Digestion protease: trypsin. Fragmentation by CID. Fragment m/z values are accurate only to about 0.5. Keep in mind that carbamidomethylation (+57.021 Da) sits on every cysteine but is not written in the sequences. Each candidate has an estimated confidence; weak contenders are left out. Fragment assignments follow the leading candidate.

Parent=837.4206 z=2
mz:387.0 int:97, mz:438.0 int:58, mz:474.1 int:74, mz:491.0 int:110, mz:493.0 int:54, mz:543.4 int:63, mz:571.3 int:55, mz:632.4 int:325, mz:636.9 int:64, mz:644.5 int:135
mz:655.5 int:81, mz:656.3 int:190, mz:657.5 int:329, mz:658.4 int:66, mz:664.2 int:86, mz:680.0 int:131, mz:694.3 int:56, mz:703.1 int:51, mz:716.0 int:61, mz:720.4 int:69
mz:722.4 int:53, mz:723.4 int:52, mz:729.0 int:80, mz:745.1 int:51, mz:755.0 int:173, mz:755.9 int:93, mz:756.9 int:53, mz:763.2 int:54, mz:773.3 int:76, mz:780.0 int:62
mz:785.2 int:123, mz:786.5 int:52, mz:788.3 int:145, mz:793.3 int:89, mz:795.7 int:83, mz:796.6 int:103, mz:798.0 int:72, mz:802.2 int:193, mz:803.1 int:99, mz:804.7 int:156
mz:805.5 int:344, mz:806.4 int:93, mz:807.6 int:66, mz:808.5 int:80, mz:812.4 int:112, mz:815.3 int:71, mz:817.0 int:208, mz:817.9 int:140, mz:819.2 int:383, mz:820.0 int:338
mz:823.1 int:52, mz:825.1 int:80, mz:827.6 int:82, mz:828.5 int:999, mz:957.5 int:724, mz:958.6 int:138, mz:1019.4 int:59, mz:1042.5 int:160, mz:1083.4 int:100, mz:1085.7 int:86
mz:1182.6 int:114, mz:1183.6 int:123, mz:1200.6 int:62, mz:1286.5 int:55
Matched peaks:
y6: 632.4
y9 +PID: 957.5
y10 +K: 1085.7
y10^2: 543.4
y12^2 +SD: 644.5
y13^2 +A: 680.0
b4: 387.0
b10: 1042.5
b6-H2O: 571.3
y11-H2O or b12-H2O: 1182.6
b12-NH3 or y11-NH3: 1183.6
precursor-H2O^2: 828.5
y9+i: 958.6
Best match: EGEASDKPIDSAVLSR (very high, 99%)
Mods: none
Theoretical neutral mass: 1672.8268 Da
Mass error: -0.1 ppm
Explained intensity: 36%
Bond coverage: 5 of 15
Precursor neutral mass: 1672.827 Da
Order taken from the database: E1-E3, S5-D6, P8-D10, S11-R16